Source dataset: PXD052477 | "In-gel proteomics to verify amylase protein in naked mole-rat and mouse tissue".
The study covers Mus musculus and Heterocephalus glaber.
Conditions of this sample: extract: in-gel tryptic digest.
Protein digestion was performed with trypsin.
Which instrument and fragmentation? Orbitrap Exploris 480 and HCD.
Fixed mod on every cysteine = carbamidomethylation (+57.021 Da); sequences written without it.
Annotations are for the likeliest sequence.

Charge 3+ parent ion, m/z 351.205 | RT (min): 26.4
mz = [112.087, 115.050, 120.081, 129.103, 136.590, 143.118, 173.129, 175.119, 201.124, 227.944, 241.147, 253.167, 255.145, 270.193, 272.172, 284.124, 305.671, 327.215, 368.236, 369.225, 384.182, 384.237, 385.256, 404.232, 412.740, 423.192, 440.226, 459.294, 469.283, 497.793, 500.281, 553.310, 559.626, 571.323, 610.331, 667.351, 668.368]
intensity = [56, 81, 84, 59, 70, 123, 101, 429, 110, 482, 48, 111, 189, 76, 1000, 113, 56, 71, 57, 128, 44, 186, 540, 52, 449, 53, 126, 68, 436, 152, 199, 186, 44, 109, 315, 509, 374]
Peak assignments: {"272.172": "y_2", "385.256": "y_3", "667.351": "b_7", "412.740": "y_7^2", "469.283": "y_8^2", "175.119": "y_1", "668.368": "y_6", "500.281": "y_4", "255.145": "y_2-17", "384.237": "b_4", "553.310": "y_5-18", "497.793": "y_9^2", "440.226": "internal RPAD", "284.124": "internal PAD", "571.323": "y_5", "115.050": "b_2", "270.193": "internal LR", "327.215": "internal GLR", "136.590": "y_2^2", "112.087": "imm(R-17)", "404.232": "y_7-17^2", "241.147": "b_5^2"}
Candidate peptides:
#1 GGLRPADLPR - confident
Modifications: none | Molecular formula: C45H78N16O13 | Explained intensity: 75% | Bond coverage: 9 of 9 | Protein: serine--tRNA ligase (GW7_16701, G5AM99) | Protein's organism: Heterocephalus glaber | Order taken from the database: none